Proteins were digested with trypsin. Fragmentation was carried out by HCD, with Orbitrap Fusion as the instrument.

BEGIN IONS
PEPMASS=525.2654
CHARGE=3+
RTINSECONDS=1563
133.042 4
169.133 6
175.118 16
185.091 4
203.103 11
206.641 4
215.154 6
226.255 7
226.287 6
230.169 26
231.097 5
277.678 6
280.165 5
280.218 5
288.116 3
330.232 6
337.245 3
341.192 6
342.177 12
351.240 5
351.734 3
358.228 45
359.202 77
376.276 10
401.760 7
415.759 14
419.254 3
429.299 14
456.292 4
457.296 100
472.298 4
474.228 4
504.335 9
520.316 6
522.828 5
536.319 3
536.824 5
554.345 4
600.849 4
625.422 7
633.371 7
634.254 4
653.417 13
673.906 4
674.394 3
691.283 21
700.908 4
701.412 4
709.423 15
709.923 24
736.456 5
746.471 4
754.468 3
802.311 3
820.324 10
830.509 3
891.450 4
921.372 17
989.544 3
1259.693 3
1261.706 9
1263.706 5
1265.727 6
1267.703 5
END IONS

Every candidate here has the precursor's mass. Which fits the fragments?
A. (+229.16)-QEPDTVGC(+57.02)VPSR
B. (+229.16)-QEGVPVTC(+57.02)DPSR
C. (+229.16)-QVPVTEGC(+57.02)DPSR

Answer: C
b and y ions matched: 3 for A, 5 for B and 12 for C.

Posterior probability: 0.99
Explained peaks: 457.296: b2, 359.202: y3, 358.228: b1, 230.169: intact tag, 691.283: y6, 921.372: y8, 175.118: y1, 429.299: a2, 653.417: b4, 342.177: y3-17, 203.103: internal TE-28, 820.324: y7, 625.422: a4, 341.192: y3-18, 330.232: a1, 736.456: b5-18, 231.097: internal TE, 474.228: y4, 133.042: C(cam) immonium, 185.091: internal PS, 554.345: b3, 634.254: y5, 288.116: internal TEG, 802.311: y7-18, 754.468: b5